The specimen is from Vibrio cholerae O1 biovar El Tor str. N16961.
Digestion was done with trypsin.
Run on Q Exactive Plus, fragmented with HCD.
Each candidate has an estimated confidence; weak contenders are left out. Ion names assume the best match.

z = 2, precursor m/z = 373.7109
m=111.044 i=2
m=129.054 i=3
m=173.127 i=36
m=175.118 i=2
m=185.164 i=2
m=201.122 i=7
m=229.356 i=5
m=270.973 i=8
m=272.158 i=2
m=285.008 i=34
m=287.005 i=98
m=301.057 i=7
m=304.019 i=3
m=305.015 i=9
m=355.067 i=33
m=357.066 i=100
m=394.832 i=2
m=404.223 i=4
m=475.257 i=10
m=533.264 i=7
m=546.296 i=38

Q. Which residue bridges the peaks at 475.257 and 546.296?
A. The gap amounts to 71.039; the matching residue is alanine (A) at residue mass 71.037.

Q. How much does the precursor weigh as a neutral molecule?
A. Evaluating 2 × (m/z − 1.00728) gives 745.407 Da.

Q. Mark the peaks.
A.
546.296 y6
173.127 a2
475.257 y5
201.122 b2
404.223 y4
272.158 b3
175.118 y1

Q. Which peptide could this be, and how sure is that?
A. SIAAATGR, confident

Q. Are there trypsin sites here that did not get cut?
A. Missed sites: 0.

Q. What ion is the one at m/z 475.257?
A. That's y5 at m/z 475.257, in other words the last 5 residues (AATGR), charge 1+.

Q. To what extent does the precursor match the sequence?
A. Theory gives m/z 373.7114; the error is then -1.3 ppm.

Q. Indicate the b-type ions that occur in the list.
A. b2 and b3.